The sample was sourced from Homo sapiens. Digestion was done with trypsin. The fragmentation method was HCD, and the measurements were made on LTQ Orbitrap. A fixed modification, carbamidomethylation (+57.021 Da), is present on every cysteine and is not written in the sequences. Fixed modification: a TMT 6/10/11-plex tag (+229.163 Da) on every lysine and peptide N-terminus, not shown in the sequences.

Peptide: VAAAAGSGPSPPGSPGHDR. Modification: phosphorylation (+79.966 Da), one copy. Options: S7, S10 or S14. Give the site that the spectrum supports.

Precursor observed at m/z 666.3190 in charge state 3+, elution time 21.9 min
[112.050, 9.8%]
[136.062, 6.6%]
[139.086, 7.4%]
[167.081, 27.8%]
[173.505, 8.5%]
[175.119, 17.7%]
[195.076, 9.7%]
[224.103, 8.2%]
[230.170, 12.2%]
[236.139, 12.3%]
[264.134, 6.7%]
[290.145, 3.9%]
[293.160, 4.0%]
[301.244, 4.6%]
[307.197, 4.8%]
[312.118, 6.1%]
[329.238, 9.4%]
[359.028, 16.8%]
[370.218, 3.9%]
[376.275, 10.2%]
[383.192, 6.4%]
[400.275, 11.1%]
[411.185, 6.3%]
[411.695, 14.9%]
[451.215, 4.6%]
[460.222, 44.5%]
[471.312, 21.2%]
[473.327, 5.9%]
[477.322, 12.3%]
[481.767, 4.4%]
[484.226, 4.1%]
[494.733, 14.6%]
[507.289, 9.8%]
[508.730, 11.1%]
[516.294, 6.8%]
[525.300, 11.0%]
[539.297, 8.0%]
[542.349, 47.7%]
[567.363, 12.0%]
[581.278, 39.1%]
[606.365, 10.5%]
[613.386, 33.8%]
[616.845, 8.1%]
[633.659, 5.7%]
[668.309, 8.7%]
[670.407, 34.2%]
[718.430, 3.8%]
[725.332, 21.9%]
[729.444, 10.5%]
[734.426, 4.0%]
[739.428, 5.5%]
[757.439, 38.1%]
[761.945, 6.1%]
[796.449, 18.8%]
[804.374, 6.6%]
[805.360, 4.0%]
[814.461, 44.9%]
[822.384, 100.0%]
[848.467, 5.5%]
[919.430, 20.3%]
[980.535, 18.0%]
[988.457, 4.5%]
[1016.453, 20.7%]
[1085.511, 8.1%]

The modification resides on S10; written in full, VAAAAGSGPS(+79.97)PPGSPGHDR. The modification must be on S10, not on S7, to fit b7 at 757.439 and b8 at 814.461. The ion evidence from y9^2 at 460.222, y7 at 725.332 and y8 at 822.384 matches a modified S10 and not a modification on S14.

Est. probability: 0.99
Annotation: 175.119 = y1, 230.170 = intact tag, 290.145 = y2, 301.244 = a1, 329.238 = b1, 400.275 = b2, 411.695 = y8^2, 451.215 = y9-H2O^2, 460.222 = y9^2, 471.312 = b3, 484.226 = y4, 494.733 = y10-H3PO4^2, 542.349 = b4, 581.278 = y5, 613.386 = b5, 633.659 = precursor-H3PO4^3, 668.309 = y6, 670.407 = b6, 725.332 = y7, 729.444 = a7, 739.428 = b7-H2O, 757.439 = b7, 796.449 = b8-H2O, 804.374 = y8-H2O, 805.360 = y8-NH3, 814.461 = b8, 822.384 = y8, 919.430 = y9, 980.535 = b10-H3PO4, 988.457 = y10-H3PO4, 1085.511 = y11-H3PO4